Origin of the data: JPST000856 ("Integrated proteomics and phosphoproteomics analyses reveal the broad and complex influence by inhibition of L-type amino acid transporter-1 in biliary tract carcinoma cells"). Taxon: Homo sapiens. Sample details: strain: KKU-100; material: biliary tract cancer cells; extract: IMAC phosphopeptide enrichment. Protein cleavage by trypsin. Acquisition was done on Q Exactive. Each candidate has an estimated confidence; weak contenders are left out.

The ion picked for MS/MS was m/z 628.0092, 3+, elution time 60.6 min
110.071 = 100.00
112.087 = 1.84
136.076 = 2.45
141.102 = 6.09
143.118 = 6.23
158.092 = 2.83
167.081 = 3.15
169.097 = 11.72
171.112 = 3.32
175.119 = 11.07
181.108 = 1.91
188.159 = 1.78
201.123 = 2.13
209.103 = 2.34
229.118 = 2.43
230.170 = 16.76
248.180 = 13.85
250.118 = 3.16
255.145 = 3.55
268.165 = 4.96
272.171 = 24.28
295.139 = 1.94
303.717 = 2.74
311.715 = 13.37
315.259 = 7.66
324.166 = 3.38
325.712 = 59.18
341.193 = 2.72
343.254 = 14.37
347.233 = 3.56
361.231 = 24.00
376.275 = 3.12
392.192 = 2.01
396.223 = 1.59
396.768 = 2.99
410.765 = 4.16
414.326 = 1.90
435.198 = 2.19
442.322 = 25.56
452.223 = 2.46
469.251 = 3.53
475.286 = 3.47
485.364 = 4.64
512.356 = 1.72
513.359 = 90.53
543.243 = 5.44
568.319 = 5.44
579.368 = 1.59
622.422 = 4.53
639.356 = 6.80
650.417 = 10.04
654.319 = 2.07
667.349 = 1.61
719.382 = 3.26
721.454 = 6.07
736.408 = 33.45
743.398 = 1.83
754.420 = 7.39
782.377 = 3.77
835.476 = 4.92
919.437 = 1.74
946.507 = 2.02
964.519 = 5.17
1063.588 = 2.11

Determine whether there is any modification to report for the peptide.
Yes, list a TMT 6/10/11-plex tag on the N-terminus and phosphorylation on S13.

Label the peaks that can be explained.
175.119 y1 +R | 272.171 y2 +P | 343.254 b1 +[+229.1629]-I | 442.322 b2 +V | 513.359 b3 +A | 650.417 b4 +H | 325.712 b4++ | 721.454 b5 +A | 361.231 b5++ | 410.765 b6++ +V | 475.286 b7++ +E | 158.092 y1-NH3 | 255.145 y2-NH3 | 341.193 y3-H3PO4 | 469.251 y4-H3PO4 | 568.319 y5-H3PO4 | 639.356 y6-H3PO4 | 736.408 y7-H3PO4 | 835.476 y8-H3PO4 | 964.519 y9-H3PO4 | 1063.588 y10-H3PO4 | 315.259 a1 | 414.326 a2 | 485.364 a3 | 622.422 a4 | 141.102 int(PA-CO) | 143.118 int(VA-CO) | 169.097 int(PA) | 171.112 int(VA) | 181.108 int(AH-CO) | 201.123 int(VE-CO) | 209.103 int(AH) | 229.118 int(VE) | 268.165 int(VPA) | 396.223 int(PAVQ) | 110.071 imm. H | 112.087 imm. R-NH3 | 230.170 tag ion

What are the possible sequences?
[+229.1629]-IVAHAVEVPAVQS[+79.9663]PR (confident, 99%)

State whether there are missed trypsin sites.
No site was missed.